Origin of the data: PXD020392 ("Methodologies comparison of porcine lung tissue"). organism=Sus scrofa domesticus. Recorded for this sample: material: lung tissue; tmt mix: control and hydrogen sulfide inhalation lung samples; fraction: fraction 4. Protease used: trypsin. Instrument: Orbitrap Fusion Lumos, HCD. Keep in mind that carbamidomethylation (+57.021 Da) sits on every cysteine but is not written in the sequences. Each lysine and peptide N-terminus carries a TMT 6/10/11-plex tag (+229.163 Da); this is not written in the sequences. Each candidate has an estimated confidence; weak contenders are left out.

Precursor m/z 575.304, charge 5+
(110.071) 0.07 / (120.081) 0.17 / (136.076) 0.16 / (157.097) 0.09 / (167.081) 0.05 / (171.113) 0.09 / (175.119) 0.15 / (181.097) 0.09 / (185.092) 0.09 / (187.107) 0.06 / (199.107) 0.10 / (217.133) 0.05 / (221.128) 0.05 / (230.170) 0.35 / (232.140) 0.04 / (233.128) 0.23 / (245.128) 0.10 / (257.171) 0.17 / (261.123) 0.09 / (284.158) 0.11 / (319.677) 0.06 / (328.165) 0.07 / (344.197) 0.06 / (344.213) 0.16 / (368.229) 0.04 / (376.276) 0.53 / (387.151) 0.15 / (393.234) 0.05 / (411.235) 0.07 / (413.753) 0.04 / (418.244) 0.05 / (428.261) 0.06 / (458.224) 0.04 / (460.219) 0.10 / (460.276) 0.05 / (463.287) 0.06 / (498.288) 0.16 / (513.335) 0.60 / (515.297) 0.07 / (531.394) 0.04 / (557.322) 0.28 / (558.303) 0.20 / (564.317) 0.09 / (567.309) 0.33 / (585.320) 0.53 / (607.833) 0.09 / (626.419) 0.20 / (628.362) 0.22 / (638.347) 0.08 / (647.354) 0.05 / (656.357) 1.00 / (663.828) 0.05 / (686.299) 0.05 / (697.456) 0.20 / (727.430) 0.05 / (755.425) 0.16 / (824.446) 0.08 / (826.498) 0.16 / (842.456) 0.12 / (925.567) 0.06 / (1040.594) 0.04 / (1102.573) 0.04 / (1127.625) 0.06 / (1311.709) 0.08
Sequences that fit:
- GGPGSAVSPYPTFNPSSDVEALHK, probability 0.99
Modifications: only the fixed ones; Elemental formula: C123[13C]8H200N30[15N]2O40; Monoisotopic mass: 2871.4809 Da; Explained intensity: 85%; Backbone bonds with an ion: 17 of 23; Observed mass: 2871.484 Da; Residues the ladder does not order: G1-G2, P3-G4, P9-Y10, P11-N14
Assigned peaks:
mz,ion
376.276,y1
513.335,y2
257.171,y2 2+
626.419,y3
697.456,y4
826.498,y5
413.753,y5 2+
925.567,y6
463.287,y6 2+
1040.594,y7
1127.625,y8
564.317,y8 2+
607.833,y9 2+
1311.709,y10
344.213,b2
498.288,b4
585.320,b5
656.357,b6
755.425,b7
842.456,b8
1102.573,b10
647.354,y10-H2O 2+
567.309,b5-H2O
638.347,b6-H2O
824.446,b8-H2O
557.322,a5
628.362,a6
727.430,a7
157.097,internal SP-CO
167.081,internal SP-H2O
171.113,internal AV
181.097,internal PT-H2O
185.092,internal SP
187.107,internal VS
199.107,internal PT
233.128,internal PY-CO
261.123,internal PY
284.158,internal VSP
387.151,internal PSSD
460.219,internal PTFN
110.071,imm H
120.081,imm F
136.076,imm Y
230.170,whole tag